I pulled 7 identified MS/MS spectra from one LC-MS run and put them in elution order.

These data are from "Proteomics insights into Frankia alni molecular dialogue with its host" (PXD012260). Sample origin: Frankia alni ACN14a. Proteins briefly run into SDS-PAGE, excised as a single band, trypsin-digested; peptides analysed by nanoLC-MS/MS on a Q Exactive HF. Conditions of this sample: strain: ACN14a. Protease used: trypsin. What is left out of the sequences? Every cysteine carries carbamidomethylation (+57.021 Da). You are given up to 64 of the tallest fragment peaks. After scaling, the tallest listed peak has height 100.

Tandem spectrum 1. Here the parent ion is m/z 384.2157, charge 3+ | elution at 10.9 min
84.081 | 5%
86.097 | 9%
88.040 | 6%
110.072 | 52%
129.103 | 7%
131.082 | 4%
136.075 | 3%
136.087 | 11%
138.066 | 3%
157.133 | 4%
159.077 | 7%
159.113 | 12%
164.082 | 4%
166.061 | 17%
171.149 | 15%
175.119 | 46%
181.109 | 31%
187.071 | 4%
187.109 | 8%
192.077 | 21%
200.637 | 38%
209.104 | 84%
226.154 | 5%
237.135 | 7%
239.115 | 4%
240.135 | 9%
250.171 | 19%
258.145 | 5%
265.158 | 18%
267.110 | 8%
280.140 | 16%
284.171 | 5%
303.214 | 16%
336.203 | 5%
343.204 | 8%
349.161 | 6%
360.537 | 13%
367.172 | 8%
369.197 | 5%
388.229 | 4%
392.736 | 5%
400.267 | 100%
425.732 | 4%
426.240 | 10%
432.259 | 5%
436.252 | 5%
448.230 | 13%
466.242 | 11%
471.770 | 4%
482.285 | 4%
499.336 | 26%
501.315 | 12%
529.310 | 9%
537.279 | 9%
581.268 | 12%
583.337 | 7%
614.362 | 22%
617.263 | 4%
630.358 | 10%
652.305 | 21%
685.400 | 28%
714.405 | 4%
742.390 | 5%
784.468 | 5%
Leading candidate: AHASVADVPKR (prob. 0.99)
Modified residues: none; Molecular formula: C49H83N17O15; Share of listed intensity explained: 73%; Bond coverage: 10 of 10; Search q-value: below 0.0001; Source protein: Phosphoglycerate kinase (pgk, Q0RH06)
Assignments: 400.267: y3, 209.104: b2, 110.072: Imm-H, 175.119: y1, 200.637: y3 2+, 181.109: a2, 685.400: y6, 499.336: y4, 614.362: y5, 652.305: b7, 250.171: y4 2+, 280.140: b3, 303.214: y2, 448.230: b5-H2O, 360.537: y10 3+, 159.113: internal SV-CO, 466.242: b5, 537.279: b6, 240.135: internal ASV-H2O, 187.109: internal SV, 367.172: b4, 343.204: y6 2+, 159.077: internal AS, 88.040: Imm-D, 349.161: b4-H2O, 436.252: y8 2+, 784.468: y7, 392.736: y7 2+, 258.145: internal ASV, 84.081: Imm-K-NH3, 226.154: internal PK, 131.082: internal AS-CO, 187.071: internal AD, 471.770: y9 2+

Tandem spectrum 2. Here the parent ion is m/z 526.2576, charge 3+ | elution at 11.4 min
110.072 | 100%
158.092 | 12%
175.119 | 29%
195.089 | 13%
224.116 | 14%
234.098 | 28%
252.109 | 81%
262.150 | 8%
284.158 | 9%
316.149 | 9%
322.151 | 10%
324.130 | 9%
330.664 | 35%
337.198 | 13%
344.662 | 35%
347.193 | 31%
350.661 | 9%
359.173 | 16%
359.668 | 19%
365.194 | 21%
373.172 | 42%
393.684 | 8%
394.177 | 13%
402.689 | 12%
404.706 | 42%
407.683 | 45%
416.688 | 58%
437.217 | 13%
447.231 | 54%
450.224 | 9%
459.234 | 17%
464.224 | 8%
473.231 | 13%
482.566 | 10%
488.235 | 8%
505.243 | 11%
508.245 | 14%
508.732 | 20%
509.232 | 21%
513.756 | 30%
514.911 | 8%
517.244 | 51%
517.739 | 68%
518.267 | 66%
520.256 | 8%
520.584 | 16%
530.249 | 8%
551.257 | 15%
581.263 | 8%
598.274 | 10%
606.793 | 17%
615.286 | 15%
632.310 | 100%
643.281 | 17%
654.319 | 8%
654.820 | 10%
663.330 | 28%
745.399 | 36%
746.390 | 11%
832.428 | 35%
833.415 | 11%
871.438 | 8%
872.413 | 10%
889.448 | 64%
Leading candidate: GGHLGEHGSLNAGQSR (prob. 0.99)
Modified residues: none; Molecular formula: C63H101N25O23; Share of listed intensity explained: 69%; Bond coverage: 11 of 15; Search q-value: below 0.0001; Source protein: Nucleotide pyrophosphatase (FRAAL6035, Q0RD15)
Assignments: 632.310: y6, 110.072: Imm-H, 252.109: b3, 518.267: y5, 889.448: y9, 416.688: b9 2+, 447.231: y4, 407.683: b9-H2O 2+, 373.172: b8 2+, 745.399: y7, 832.428: y8, 344.662: b7 2+, 513.756: y10 2+, 175.119: y1, 663.330: y13 2+, 234.098: b3-H2O, 365.194: b4, 606.793: y12 2+, 520.584: parent-NH3 3+, 551.257: b6, 615.286: y6-NH3, 224.116: y4 2+, 437.217: internal HLGE, 473.231: b10 2+, 195.089: internal GH, 337.198: a4, 158.092: y1-NH3, 505.243: y10-NH3 2+, 872.413: y9-NH3, 654.820: y13-NH3 2+, 598.274: y12-NH3 2+, 324.130: internal GEH, 530.249: b11 2+, 654.319: y13-H2O 2+, 262.150: y2, 520.256: parent-H2O 3+, 464.224: b10-H2O 2+, 871.438: y9-H2O

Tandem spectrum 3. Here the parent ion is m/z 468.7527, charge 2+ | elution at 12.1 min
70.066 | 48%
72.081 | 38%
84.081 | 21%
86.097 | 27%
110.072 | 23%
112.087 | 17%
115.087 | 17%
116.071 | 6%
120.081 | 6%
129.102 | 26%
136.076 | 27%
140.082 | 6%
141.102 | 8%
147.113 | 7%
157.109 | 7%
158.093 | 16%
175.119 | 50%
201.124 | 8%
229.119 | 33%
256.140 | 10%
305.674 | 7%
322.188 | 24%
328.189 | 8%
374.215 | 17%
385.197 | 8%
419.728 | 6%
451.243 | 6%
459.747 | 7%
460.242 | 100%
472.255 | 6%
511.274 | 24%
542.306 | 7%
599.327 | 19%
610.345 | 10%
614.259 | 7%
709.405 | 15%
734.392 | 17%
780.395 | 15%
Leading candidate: RSNLAGYR (prob. 0.95)
Modified residues: none; Molecular formula: C39H65N15O12; Share of listed intensity explained: 42%; Bond coverage: 4 of 7; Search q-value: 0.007; Source protein: Aminotransferase (dapC, Q0RCS6)
Assignments: 460.242: parent-NH3 2+, 175.119: y1, 136.076: Imm-Y, 86.097: Imm-L/I, 599.327: b6, 112.087: Imm-R-NH3, 158.093: y1-NH3, 780.395: y7, 542.306: b5, 157.109: y1-H2O, 459.747: parent-H2O 2+

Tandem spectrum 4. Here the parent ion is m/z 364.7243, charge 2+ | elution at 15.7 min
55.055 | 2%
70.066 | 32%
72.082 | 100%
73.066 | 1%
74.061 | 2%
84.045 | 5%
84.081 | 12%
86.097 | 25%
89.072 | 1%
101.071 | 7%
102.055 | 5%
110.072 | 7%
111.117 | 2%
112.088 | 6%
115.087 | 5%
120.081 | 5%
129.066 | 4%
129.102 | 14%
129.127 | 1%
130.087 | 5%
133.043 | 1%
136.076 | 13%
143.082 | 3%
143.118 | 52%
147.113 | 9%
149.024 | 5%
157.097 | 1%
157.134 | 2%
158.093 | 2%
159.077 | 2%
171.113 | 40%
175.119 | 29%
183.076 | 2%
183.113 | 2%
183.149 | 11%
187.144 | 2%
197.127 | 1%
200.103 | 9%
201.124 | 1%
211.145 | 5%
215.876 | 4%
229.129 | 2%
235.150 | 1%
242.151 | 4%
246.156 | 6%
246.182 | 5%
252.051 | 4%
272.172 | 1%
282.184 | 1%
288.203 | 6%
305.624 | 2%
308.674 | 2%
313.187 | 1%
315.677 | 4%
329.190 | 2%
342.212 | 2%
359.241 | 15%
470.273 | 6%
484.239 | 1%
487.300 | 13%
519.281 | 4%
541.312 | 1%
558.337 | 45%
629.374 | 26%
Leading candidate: VAAQLAR (prob. 0.99)
Modified residues: none; Molecular formula: C31H57N11O9; Share of listed intensity explained: 68%; Bond coverage: 6 of 6; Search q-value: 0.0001; Source protein: Uncharacterized protein (FRAAL6704, Q0RB61)
Assignments: 72.082: Imm-V, 143.118: a2, 558.337: y5, 171.113: b2, 175.119: y1, 629.374: y6, 86.097: Imm-L/I, 359.241: y3, 487.300: y4, 200.103: internal AQ, 101.071: Imm-Q, 246.156: y2, 112.088: Imm-R-NH3, 470.273: y4-NH3, 115.087: internal AA-CO, 84.045: Imm-Q-NH3, 242.151: b3, 143.082: internal AA, 229.129: y2-NH3, 342.212: y3-NH3, 158.093: y1-NH3, 313.187: internal AQL, 541.312: y5-NH3

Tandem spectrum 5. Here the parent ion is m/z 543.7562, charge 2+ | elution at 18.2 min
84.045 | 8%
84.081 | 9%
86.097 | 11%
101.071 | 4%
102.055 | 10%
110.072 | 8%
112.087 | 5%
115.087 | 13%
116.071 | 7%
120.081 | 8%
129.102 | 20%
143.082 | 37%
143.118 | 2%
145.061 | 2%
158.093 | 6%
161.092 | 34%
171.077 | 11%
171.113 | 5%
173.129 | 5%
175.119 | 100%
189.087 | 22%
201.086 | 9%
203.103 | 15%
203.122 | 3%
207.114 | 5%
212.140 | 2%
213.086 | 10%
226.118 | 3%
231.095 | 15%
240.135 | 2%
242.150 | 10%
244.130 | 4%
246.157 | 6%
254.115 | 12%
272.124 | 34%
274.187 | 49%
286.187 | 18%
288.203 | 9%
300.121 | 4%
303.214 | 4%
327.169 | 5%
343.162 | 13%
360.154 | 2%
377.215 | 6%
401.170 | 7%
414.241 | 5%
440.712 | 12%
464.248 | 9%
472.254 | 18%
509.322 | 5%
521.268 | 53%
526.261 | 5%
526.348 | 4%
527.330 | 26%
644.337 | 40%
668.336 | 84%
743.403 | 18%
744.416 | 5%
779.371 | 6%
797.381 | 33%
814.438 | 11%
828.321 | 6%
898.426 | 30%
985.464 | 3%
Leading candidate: TSTEFGSTTR (prob. 0.99)
Modified residues: none; Molecular formula: C44H71N13O19; Share of listed intensity explained: 55%; Bond coverage: 8 of 9; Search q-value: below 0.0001; Source protein: Aminopeptidase N (FRAAL1606, Q0RQB5)
Assignments: 175.119: y1, 668.336: y6, 521.268: y5, 272.124: b3-H2O, 161.092: a2, 797.381: y7, 898.426: y8, 189.087: b2, 203.103: internal TT, 231.095: internal TE, 440.712: y8-H2O 2+, 171.077: b2-H2O, 102.055: Imm-E, 213.086: internal TE-H2O, 464.248: y4, 84.045: Imm-E-H2O, 120.081: Imm-F, 401.170: b4-H2O, 377.215: y3, 779.371: y7-H2O, 158.093: y1-NH3, 112.087: Imm-R-NH3, 985.464: y9, 145.061: internal GS

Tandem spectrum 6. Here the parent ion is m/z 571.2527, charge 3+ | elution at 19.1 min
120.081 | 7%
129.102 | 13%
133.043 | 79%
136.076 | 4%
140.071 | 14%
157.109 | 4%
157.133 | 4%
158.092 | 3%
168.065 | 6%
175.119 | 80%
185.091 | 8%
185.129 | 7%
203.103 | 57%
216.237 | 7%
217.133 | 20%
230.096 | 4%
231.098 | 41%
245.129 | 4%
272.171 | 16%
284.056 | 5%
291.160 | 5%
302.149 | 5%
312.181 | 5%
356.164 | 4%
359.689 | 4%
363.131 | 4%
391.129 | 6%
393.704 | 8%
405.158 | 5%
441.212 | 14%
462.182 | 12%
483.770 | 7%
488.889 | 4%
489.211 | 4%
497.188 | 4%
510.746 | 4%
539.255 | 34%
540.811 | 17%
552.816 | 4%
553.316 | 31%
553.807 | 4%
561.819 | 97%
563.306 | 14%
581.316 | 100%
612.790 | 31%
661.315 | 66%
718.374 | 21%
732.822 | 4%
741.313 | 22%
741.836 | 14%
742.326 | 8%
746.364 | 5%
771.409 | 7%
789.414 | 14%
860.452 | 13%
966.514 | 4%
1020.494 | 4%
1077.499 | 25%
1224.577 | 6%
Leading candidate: TECPFGCAAHPTAHR (prob. 0.99)
Modified residues: only the fixed ones; Molecular formula: C71H106N24O22S2; Share of listed intensity explained: 68%; Bond coverage: 11 of 14; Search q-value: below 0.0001; Source protein: L-alanine:N-amidino-3-keto-scyllo-inosamine aminotransferase (FRAAL4640, Q0RGV4)
Assignments: 581.316: y5, 175.119: y1, 133.043: Imm-C(cam), 661.315: y12 2+, 203.103: a2, 231.098: b2, 539.255: y10 2+, 612.790: y11 2+, 1077.499: y10, 718.374: y6, 217.133: internal PF-CO, 789.414: y7, 563.306: y5-H2O, 441.212: y12 3+, 860.452: y8, 462.182: internal CPFG, 120.081: Imm-F, 771.409: y7-H2O, 391.129: b3, 1224.577: y11, 302.149: internal PFG, 291.160: y5 2+, 405.158: internal CPF, 312.181: y2, 732.822: y13-NH3 2+, 245.129: internal PF, 359.689: y6 2+, 157.109: y1-H2O, 510.746: y9 2+, 1020.494: y9, 363.131: a3, 158.092: y1-NH3

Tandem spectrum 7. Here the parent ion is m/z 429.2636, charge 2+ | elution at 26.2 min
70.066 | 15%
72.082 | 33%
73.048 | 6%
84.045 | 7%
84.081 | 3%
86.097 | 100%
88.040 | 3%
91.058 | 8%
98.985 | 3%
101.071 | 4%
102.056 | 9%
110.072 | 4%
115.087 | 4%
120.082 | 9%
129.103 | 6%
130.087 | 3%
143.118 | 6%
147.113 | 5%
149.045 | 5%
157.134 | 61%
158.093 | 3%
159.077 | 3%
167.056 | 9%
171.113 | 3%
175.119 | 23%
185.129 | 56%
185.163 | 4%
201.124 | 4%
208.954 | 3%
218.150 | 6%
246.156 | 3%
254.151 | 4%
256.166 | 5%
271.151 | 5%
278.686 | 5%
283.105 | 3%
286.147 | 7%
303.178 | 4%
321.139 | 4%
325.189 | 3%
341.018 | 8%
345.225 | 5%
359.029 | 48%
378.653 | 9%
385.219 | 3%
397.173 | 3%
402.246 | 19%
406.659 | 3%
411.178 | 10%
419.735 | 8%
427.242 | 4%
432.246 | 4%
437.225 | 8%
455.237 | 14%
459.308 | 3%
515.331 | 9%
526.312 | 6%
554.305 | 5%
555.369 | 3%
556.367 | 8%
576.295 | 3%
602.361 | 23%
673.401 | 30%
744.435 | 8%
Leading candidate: LAASIVQR (prob. 0.99)
Modified residues: none; Molecular formula: C37H68N12O11; Share of listed intensity explained: 57%; Bond coverage: 7 of 7; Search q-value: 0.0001; Source protein: TetR-family transcriptional regulator (FRAAL5462, Q0REL3)
Assignments: 86.097: Imm-L/I, 157.134: a2, 185.129: b2, 72.082: Imm-V, 673.401: y6, 602.361: y5, 175.119: y1, 402.246: y3, 515.331: y4, 744.435: y7, 84.045: Imm-Q-NH3, 256.166: b3, 303.178: y2, 201.124: internal SI, 101.071: Imm-Q, 159.077: internal AS, 158.093: y1-NH3, 385.219: y3-NH3, 325.189: b4-H2O